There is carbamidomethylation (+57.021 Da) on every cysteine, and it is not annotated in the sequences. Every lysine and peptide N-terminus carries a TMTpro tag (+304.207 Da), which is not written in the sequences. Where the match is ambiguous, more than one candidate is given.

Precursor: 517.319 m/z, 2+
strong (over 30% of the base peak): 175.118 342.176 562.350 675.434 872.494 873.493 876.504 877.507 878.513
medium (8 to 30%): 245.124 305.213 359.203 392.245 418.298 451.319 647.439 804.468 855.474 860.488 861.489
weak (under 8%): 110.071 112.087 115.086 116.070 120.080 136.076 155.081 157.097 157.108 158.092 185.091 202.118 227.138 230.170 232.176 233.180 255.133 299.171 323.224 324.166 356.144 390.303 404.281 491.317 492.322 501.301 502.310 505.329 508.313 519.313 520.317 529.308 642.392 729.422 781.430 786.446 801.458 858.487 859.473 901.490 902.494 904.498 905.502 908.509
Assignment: SLGIPSR - strong, 90%
Molecular formula: C39[13C]7H81N11[15N]2O13
Explained intensity: 32%
Order not fixed by the main ion series: P5-S6
Peak annotations: imm(R-NH3) at 112.087, y1-H2O at 157.108, y1-NH3 at 158.092, y1 at 175.118, y2-NH3 at 245.124, whole tag at 305.213, y3-NH3 at 342.176, y3 at 359.203, b1 at 392.245, b2 at 505.329, p-H2O++ at 508.313, y5 at 529.308, b3 at 562.350, y6 at 642.392, a4 at 647.439, b4 at 675.434

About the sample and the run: The material is from Homo sapiens. Enzyme: trypsin. Fragmentation by HCD; spectra measured on Orbitrap Exploris 480.